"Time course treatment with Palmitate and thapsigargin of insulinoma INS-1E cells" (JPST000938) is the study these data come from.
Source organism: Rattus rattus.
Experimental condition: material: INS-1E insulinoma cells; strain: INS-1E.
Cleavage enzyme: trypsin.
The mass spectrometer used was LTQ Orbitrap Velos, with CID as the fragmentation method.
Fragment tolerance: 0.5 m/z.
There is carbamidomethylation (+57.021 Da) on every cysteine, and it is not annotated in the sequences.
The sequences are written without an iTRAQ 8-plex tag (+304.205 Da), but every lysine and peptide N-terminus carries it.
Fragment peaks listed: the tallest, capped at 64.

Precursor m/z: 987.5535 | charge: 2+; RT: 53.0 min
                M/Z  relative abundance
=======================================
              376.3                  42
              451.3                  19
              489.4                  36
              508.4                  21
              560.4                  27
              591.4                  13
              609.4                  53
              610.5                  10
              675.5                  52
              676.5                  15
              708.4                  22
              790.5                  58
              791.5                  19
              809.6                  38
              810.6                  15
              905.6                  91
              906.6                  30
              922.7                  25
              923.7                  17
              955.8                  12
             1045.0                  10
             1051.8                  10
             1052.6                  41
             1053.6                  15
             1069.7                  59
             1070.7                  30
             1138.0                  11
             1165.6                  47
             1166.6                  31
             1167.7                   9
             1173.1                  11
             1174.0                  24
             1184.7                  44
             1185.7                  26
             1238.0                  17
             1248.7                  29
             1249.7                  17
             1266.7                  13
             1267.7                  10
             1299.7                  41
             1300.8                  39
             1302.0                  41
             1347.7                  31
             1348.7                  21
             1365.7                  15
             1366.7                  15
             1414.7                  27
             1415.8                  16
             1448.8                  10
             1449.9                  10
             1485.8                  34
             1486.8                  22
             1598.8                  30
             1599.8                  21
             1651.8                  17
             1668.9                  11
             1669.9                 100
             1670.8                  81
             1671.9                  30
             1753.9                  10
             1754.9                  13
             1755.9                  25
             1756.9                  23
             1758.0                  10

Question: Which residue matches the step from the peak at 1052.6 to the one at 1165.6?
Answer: Subtraction gives 113.0, which matches the residue mass of leucine or isoleucine (L/I) (113.1).

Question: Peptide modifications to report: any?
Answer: No, none to report.

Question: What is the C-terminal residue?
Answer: It is lysine (K).

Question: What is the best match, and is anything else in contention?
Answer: ALADDDFLTVTGK (99%)

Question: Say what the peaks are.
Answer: 376.3 b1, 451.3 y1, 489.4 b2, 508.4 y2, 560.4 b3, 591.4 y3-18, 609.4 y3, 610.5 y3 M+1, 675.5 b4, 676.5 b4 M+1, 708.4 y4, 790.5 b5, 809.6 y5, 810.6 y5 M+1, 905.6 b6 or y6-17, 922.7 y6, 923.7 y6 M+1, 1052.6 b7, 1053.6 b7 M+1, 1069.7 y7, 1070.7 y7 M+1, 1165.6 b8, 1166.6 b8 M+1, 1184.7 y8, 1185.7 y8 M+1, 1248.7 b9-18, 1249.7 b9-18 M+1, 1266.7 b9, 1267.7 b9 M+1, 1299.7 y9, 1300.8 y9 M+1, 1347.7 b10-18, 1348.7 b10-18 M+1, 1365.7 b10, 1366.7 b10 M+1, 1414.7 y10, 1415.8 y10 M+1, 1448.8 b11-18, 1449.9 b11-18 M+1, 1485.8 y11, 1486.8 y11 M+1, 1598.8 y12, 1599.8 y12 M+1

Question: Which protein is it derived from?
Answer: DNA replication licensing factor MCM4 (Mcm4, A6JSR9, Rattus norvegicus), residues 845 to 857.

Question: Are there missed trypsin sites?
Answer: No missed sites.

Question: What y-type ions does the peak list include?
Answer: y1, y2, y3, y4, y5, y6, y7, y8, y9, y10, y11 and y12.

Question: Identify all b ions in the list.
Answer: b1, b2, b3, b4, b5, b7, b8, b9 and b10.